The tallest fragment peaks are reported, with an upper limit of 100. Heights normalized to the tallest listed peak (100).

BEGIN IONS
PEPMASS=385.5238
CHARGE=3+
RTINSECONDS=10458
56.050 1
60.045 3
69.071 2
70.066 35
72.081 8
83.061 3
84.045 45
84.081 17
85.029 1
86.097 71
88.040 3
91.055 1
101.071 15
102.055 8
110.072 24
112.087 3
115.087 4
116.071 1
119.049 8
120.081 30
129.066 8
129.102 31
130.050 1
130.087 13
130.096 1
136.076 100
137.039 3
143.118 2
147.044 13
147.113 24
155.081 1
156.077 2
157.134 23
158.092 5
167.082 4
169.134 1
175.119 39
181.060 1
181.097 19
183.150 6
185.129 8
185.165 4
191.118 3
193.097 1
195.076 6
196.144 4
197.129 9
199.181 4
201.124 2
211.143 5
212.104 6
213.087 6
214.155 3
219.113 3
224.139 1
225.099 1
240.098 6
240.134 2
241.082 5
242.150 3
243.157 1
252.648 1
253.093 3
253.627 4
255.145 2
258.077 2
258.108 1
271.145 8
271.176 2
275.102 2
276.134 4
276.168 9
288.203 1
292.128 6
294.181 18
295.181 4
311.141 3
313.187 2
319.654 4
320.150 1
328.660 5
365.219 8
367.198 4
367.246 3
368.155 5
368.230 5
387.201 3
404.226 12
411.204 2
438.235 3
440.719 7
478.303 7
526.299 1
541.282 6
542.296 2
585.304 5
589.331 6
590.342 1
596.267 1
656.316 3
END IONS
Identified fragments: 175.119 is y1 +R; 276.168 is y2 +T; 404.226 is y3 +Q; 541.282 is y4 +H; 271.145 is y4^2+; 656.316 is y5 +D; 328.660 is y5^2+; 258.108 is b2 +QE; 158.092 is y1-NH3; 387.201 is y3-NH3; 319.654 is y5-H2O^2+; 320.150 is y5-NH3^2+; 440.719 is y7-NH3^2+; 240.098 is b2-H2O; 241.082 is b2-NH3; 368.155 is b3-H2O; 596.267 is b5-H2O; 101.071 is a1; 84.045 is imm(E-H2O); 86.097 is imm(L/I); 88.040 is imm(D); 102.055 is imm(E); 110.072 is imm(H); 112.087 is imm(R-NH3)
Best candidate: QEQIDHQTR, firm
Formula: C46H75N17O18
Precursor mass error: +1.7 ppm
Explained intensity: 35%
Cleavages seen: 6 of 8
From protein: Spectrin alpha, non-erythrocytic 1 (SPTAN1, A0ABI8AFI9)
Protein's organism: Felis catus
Measured neutral mass: 1153.550 Da
Residues whose order the peaks leave open: Q1-E2, Q3-I4

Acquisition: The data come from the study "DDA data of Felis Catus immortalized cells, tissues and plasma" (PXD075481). This one is from Felis catus. Proteolysis: trypsin. Acquisition details: instrument Q Exactive HF, fragmentation HCD.